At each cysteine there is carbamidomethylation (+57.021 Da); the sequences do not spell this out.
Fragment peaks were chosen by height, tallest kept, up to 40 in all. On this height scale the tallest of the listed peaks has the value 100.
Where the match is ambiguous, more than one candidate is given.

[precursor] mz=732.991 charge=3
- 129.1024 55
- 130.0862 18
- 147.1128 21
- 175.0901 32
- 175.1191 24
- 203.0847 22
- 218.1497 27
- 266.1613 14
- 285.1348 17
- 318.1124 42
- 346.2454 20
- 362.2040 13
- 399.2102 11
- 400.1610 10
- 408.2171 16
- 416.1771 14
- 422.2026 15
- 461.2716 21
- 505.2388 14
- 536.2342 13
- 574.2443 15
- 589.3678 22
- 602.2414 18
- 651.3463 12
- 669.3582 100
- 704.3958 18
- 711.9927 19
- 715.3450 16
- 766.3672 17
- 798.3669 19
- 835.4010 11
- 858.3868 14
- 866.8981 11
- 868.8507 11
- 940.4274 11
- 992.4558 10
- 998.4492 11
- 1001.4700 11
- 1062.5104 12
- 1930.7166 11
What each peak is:
  129.10 y1-H2O
  130.09 y1-NH3
  147.11 y1
  175.09 a2
  203.08 b2
  218.15 y2
  266.16 internal HK
  285.13 internal FH
  318.11 b3
  346.25 y3
  400.16 internal DFH
  408.22 y7-NH3²⁺
  461.27 y4
  574.24 a5
  589.37 y5
  602.24 b5
  704.40 y6
  766.37 y13-CH4SO²⁺
  798.37 y13²⁺
  858.39 y14-NH3²⁺
  866.90 y14²⁺
  868.85 b14²⁺
  940.43 y15²⁺
  1062.51 y9
ID: MADFHKEEM(ox)DDQDKDKAK (99%)
Elemental formula: C90H141N25O35S2 | Intensity explained: 61% | Cleavages seen: 11 of 17 | Species: Homo sapiens | Measured neutral mass: 2195.951 Da | Order not shown by the fragments: M1-A2, K6-M9, D10-Q12

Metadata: The sample material stems from Homo sapiens. Conditions of this sample: clinical group: histologically normal; time: fetal; material: ovary; extract: basic reversed-phase peptide fractionation; method: basic reversed-phase fractionation, LTQ Orbitrap Elite; fraction: 24. Proteolysis: trypsin. Precursors were fragmented using HCD.